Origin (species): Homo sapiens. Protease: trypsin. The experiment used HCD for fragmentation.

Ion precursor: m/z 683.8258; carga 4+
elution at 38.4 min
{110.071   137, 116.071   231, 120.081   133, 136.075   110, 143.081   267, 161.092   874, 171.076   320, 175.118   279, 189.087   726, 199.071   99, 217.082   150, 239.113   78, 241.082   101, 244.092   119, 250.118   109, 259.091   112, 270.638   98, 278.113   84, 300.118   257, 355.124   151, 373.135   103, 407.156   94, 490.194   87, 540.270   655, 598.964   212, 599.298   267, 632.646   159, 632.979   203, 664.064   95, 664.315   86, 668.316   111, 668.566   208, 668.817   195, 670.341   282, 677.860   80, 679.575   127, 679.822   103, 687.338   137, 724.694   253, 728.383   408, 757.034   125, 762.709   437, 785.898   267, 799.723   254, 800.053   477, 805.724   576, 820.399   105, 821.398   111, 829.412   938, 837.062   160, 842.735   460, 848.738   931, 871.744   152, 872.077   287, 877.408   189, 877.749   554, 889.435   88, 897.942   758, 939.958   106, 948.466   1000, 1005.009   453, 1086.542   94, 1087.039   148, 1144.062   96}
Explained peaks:
175.118: y1
540.270: y4
270.638: y4^2
687.338: y5
677.860: y11^2
728.383: y12^2
785.898: y13^2
829.412: y14^2
897.942: y15^2
598.964: y15^3
948.466: y16^2
632.646: y16^3
1005.009: y17^2
670.341: y17^3
1086.542: y18^2
724.694: y18^3
762.709: y19^3
805.724: y20^3
848.738: y21^3
877.749: y22^3
189.087: b2
889.435: y15-NH3^2
939.958: y16-NH3^2
171.076: b2-H2O
300.118: b3-H2O
161.092: a2
679.575: p-NH3^4
199.071: int SE-H2O
217.082: int SE
239.113: int TH
241.082: int EE-H2O
244.092: int EN
250.118: int NY-CO
259.091: int EE
278.113: int NY
355.124: int EEN-H2O
373.135: int EEN
407.156: int ENY
110.071: immonium H
120.081: immonium F
136.075: immonium Y
599.298: y15^3 13C
632.979: y16^3 13C
679.822: p-NH3^4 13C
1087.039: y18^2 13C
Interpretation: TSEENYLTHSDTARIQQAFPMHR
Assignment confidence: 99%
Modifications: none; Calculated mass: 2731.2773 Da; Error: -1.2 ppm; Bonds covered: 15 of 22; Source protein: tRNA (adenine(37)-N6)-methyltransferase (TRMO, Q9BU70); Organism: Homo sapiens; Order taken from the database: A13-A18, P20-H22